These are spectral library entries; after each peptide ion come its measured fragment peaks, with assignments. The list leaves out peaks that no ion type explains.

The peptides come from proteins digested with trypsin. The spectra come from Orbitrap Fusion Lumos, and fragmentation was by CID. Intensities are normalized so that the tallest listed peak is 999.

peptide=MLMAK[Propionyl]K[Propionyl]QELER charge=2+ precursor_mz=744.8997
217.137 44 a2
245.132 68 b2
304.161 103 y2
376.173 57 b3
387.206 50 internal-MAK[Propionyl]
417.245 165 y3
447.209 62 b4
521.799 78 y7^2
528.278 36 y4-H2O
546.288 286 y4
557.316 105 y8^2
613.833 48 y9-H2O^2
614.323 38 y9-NH3^2
622.836 999 y9^2
631.330 174 b5
656.333 29 y5-H2O
674.346 466 y5
679.375 89 y10^2
735.892 105 precursor-H2O^2
815.450 306 b6
858.466 588 y6
943.509 219 b7
1025.561 29 y7-NH3
1042.587 405 y7
1072.550 199 b8
1096.600 30 y8-NH3
1113.624 608 y8
1185.634 173 b9
1244.665 283 y9
1314.676 207 b10
ID confidence: fairly high

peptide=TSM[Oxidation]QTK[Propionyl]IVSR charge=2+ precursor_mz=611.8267
262.151 375 y2
361.219 284 y3
474.303 292 y4
508.781 207 y8-H2O^2
517.786 840 y8^2
561.303 138 y9^2
579.826 100 precursor-CH4SO^2
602.820 999 precursor-H2O^2
658.424 226 y5
731.337 134 b6-H2O
749.350 146 b6
759.475 272 y6
844.426 99 b7-H2O
862.431 184 b7
887.529 319 y7
943.487 109 b8-H2O
961.500 242 b8
ID confidence: fairly high